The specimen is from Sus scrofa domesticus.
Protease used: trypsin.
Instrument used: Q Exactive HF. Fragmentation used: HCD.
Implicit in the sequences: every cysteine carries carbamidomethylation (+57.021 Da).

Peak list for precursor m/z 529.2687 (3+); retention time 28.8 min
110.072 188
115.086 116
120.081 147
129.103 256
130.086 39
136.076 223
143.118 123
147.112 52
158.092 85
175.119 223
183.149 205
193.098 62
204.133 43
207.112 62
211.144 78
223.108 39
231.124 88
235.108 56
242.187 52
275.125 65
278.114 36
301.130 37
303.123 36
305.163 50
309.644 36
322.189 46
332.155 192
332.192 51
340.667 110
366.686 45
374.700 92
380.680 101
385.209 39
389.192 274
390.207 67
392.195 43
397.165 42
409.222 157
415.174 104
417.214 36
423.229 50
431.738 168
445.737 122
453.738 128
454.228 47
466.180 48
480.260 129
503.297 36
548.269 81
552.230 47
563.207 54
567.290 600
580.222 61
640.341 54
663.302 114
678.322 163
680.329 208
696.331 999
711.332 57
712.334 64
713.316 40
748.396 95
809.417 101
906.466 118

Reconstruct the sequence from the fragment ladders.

The precursor is at m/z 529.2687, its charge is 3+, and its neutral mass is 1584.784 Da.

y ladder from the C-terminus, baseline water + proton = 19.018:
y1 175.119: +156.101 = R
y2 322.189: +147.070 = F
y3 409.222: +87.033 = S
y4 480.260: +71.038 = A
y5 567.290: +87.030 = S
y6 696.331: +129.041 = E
y7 809.417: +113.086 = L/I
y8 906.466: +97.049 = P
Delta (MH+ - last y): 679.33 = an open gap

Result: [679.33]PLESASFR, incomplete where a mass is shown. Read L as L or I.

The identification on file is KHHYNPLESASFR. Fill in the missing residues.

KHHYN accounts for the 679.33 gap (calc. 679.319).
The whole peptide comes to 1584.780 Da, against 1584.784 measured.

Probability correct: 99%
Identified fragments: 110.072 = immonium H, 120.081 = immonium F, 136.076 = immonium Y, 158.092 = y(1)-NH3, 175.119 = y(1), 183.149 = PL-CO internal, 207.112 = SF-CO internal, 211.144 = PL internal, 235.108 = SF internal, 275.125 = HH internal, 278.114 = YN internal, 301.130 = HY internal, 305.163 = y(2)-NH3, 322.189 = y(2), 332.155 = b(5)-NH3^2, 340.667 = b(5)^2, 380.680 = b(6)-NH3^2, 385.209 = b(3)-H2O, 389.192 = b(6)^2, 392.195 = y(3)-NH3, 409.222 = y(3), 415.174 = HYN internal, 445.737 = b(7)^2, 453.738 = y(8)^2, 454.228 = NPLE internal, 480.260 = y(4), 548.269 = b(4)-H2O, 552.230 = HHYN internal, 567.290 = y(5), 663.302 = b(5)-NH3, 678.322 = y(6)-H2O, 680.329 = b(5), 696.331 = y(6), 809.417 = y(7), 906.466 = y(8)